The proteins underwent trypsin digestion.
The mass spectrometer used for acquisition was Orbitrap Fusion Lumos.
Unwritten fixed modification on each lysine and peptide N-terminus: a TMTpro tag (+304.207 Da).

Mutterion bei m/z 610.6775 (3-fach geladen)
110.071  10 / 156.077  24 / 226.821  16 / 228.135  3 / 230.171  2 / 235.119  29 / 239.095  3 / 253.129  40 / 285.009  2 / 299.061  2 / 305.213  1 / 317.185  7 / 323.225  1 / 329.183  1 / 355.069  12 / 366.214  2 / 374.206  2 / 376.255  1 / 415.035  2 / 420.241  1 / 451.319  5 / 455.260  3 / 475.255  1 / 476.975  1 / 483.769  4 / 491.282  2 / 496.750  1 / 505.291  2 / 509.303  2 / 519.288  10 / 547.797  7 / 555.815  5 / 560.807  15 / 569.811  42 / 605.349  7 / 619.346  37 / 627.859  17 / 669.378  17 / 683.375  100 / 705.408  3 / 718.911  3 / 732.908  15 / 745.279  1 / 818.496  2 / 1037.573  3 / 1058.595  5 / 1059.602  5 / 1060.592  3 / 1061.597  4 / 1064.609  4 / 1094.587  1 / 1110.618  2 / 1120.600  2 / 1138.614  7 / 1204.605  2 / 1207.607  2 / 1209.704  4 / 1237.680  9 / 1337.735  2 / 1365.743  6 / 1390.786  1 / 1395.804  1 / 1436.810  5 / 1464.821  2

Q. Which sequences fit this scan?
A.
1) RGDYLGATVQVIPH	0.99

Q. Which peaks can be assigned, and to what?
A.
110.07 → imm H
156.08 → y1
228.14 → VQ internal
235.12 → y2-H2O
253.13 → y2
305.21 → tag ion
317.19 → b3++
329.18 → TVQ internal
366.21 → y3
455.26 → b5++
475.26 → b6-NH3++
483.77 → b6++
519.29 → b7++
560.81 → b8-H2O++
569.81 → b8++
619.35 → b9++
683.38 → b10++
732.91 → b11++
1037.57 → b7
1110.62 → a8
1120.60 → b8-H2O
1138.61 → b8
1237.68 → b9
1365.74 → b10
1436.81 → a11
1464.82 → b11